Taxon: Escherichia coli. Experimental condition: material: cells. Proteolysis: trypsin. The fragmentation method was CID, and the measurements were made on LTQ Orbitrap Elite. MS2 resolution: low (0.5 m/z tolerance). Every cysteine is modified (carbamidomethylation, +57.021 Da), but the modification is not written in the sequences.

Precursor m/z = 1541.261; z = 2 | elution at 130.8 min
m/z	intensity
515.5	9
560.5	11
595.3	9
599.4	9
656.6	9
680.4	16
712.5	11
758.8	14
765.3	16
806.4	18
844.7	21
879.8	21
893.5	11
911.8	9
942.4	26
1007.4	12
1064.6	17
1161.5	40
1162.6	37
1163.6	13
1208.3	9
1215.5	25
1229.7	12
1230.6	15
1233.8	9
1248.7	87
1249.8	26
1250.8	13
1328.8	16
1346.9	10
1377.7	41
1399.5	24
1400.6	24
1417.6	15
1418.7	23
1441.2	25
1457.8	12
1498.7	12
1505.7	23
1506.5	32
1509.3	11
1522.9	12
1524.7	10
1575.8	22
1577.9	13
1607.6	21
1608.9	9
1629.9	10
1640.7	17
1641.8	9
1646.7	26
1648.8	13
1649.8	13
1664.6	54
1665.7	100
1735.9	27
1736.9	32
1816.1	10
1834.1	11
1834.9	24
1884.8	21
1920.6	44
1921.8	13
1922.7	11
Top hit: AIAAGASAVMVGSM[Oxidation]LAGTEESPGEIELYQGR [medium, 75%] / AIAAGASAVM[Oxidation]VGSMLAGTEESPGEIELYQGR [very low, 15%]
The site of the modification is ambiguous.
Protein: Inosine-5'-monophosphate dehydrogenase (guaB, P0ADG8); Taxon: Escherichia coli; Precursor neutral mass: 3080.507 Da
Annotated peaks (best match): b8-H2O+ (595.3); b9+ (712.5); y6+ (765.3); b11+ (942.4); y8+ (1007.4); y9+ (1064.6); y10+ (1161.5); b14-H2O+ (1215.5); y11-H2O+ (1230.6); y11+ (1248.7); y11+ isotope (1249.8); y12+ (1377.7); b16-H2O+ (1399.5); b16+ (1417.6); y30++ (1505.7); y13+ (1506.5); b18+ (1575.8); y14+ (1607.6); y15-H2O+ (1646.7); y15+ (1664.6); y16+ (1735.9); y16+ isotope (1736.9); b21+ (1920.6); b21+ isotope (1921.8)